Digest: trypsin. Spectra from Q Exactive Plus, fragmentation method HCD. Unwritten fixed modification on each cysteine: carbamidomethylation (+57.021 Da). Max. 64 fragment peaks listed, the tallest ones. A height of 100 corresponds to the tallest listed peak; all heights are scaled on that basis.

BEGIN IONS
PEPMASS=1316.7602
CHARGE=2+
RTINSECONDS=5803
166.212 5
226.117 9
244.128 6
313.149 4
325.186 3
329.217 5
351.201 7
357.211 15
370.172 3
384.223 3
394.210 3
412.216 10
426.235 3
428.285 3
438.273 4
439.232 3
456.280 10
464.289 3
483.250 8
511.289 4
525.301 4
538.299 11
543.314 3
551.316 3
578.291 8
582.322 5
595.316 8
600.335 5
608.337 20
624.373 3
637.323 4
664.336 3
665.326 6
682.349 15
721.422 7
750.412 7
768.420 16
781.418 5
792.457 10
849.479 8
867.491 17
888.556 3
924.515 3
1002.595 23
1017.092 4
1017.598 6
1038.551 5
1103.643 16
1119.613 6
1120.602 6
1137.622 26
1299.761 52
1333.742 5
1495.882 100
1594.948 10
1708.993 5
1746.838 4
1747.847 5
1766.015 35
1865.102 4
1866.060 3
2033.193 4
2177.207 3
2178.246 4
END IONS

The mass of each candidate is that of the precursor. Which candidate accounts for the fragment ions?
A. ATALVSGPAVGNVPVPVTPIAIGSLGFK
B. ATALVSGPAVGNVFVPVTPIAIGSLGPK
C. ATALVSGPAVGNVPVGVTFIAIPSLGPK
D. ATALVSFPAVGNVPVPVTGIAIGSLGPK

Selected: A, ATALVSGPAVGNVPVPVTPIAIGSLGFK. Ion matches (b and y): 26 for A, 18 for B, 20 for C and 5 for D.

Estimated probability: 99%
Interpreted peaks: 226.117 = b3-H2O | 244.128 = b3 | 313.149 = int. SGPA | 325.186 = int. GPAV | 329.217 = a4 | 351.201 = y3 | 357.211 = b4 | 428.285 = a5 | 438.273 = b5-H2O | 439.232 = int. PAVGN | 456.280 = b5 | 464.289 = y4 | 525.301 = b6-H2O | 538.299 = int. PAVGNV | 543.314 = b6 | 551.316 = y5 | 582.322 = b7-H2O | 600.335 = b7 | 608.337 = y6 | 721.422 = y7 | 750.412 = b9-H2O | 768.420 = b9 | 792.457 = y8 | 849.479 = b10-H2O | 867.491 = b10 | 924.515 = b11 | 1002.595 = y10 | 1017.092 = y21++ | 1017.598 = y21++ 13C | 1038.551 = b12 | 1103.643 = y11 | 1119.613 = b13-H2O | 1120.602 = b13-NH3 | 1137.622 = b13 | 1299.761 = y13 | 1333.742 = b15 | 1495.882 = y15 | 1594.948 = y16 | 1708.993 = y17 | 1766.015 = y18 | 2177.207 = y23